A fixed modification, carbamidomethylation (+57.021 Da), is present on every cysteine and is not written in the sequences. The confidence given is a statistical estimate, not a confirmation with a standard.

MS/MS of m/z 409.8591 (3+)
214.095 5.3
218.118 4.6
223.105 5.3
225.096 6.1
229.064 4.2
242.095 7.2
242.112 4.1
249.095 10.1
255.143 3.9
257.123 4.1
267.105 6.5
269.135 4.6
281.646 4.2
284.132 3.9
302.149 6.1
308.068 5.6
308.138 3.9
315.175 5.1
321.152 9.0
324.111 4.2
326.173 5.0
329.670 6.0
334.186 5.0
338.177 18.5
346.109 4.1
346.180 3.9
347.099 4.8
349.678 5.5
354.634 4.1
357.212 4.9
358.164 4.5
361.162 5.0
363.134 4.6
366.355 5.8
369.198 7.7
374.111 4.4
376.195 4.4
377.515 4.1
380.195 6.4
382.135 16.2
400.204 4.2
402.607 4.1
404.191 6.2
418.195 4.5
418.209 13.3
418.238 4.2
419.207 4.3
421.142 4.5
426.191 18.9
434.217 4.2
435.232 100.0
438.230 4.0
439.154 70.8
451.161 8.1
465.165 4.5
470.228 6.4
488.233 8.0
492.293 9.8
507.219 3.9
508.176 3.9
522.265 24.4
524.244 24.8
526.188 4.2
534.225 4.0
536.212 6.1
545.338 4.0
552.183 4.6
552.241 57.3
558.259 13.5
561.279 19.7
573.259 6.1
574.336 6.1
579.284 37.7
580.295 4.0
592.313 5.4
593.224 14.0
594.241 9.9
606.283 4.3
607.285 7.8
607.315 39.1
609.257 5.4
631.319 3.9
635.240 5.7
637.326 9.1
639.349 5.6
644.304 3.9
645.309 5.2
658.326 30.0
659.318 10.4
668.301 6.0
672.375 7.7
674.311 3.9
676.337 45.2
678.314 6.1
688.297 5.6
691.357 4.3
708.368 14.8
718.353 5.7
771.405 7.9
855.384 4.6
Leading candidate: GDEHIPGSPYR 99%
Modified residues: none; Calculated monoisotopic mass: 1226.5680 Da; Matched intensity: 53%; Cleavages seen: 6 of 10; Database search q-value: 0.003; Source protein: Filamin-A (FLNA, P21333); Position in protein: 2633-2643; Organism: Homo sapiens; Specificity: one end was not made by the enzyme
Peak annotations:
218.12  y3++
242.11  PGS internal
249.10  EH-H2O internal
267.11  EH internal
321.15  y2-NH3+
329.67  y6-H2O++
338.18  y2+
382.14  DEH internal
404.19  p-NH3+++
418.21  y3-NH3+
421.14  b4-H2O+
435.23  y3+
439.15  b4+
522.27  y4+
524.24  a5+
534.23  b5-H2O+
552.24  b5+
561.28  y5-H2O+
579.28  y5+
658.33  y6-H2O+
659.32  y6-NH3+
676.34  y6+
688.30  b7-H2O+
771.41  y7-H2O+

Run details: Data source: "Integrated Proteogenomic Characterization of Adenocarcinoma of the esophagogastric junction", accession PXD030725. The sample originates from Homo sapiens. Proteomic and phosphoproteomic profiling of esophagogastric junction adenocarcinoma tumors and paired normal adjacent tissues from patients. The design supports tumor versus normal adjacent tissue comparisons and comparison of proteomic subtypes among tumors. Experimental condition: material: esophagogastric junction tissue. The digesting enzyme was trypsin. The instrument used was autoflex.